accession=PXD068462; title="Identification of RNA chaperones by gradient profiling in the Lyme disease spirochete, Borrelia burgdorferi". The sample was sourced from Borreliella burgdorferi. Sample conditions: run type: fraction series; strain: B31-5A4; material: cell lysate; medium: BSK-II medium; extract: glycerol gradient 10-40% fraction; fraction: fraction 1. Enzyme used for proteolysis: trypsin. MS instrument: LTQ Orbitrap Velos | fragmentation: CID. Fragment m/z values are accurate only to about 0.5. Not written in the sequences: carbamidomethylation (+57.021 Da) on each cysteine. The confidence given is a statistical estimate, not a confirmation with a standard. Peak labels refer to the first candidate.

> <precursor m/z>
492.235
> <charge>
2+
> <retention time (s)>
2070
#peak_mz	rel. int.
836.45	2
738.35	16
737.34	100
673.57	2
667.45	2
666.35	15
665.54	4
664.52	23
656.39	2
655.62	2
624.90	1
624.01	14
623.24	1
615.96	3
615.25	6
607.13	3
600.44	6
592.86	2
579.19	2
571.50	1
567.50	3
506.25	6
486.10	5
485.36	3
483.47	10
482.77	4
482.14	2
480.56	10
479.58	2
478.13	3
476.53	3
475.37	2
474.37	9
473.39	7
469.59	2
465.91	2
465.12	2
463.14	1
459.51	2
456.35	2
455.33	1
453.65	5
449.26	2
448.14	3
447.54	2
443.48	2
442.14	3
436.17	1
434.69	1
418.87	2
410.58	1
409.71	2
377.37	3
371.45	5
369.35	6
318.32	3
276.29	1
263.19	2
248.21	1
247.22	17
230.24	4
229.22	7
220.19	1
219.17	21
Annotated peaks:
a2	219.17
b2-H2O	229.22
b2	247.22
b3	318.32
y3	377.37
b4	478.13
parent-H2O^2	483.47
y4	506.25
b5	607.13
y5	666.35
y5 isotope	667.45
y6	737.34
y6 isotope	738.35
Putative peptide: FVACETTR
Probability: 0.99
Elemental formula: C41H66N12O14S; Calculated monoisotopic mass: 982.4542 Da; Bond coverage: 4 of 7; From protein: 6.6 kDa lipoprotein (Q57472); Location: 15-22; Species: Borreliella burgdorferi; Precursor neutral mass: 982.455 Da; Stretches of unproven order: F1-V2, T6-R8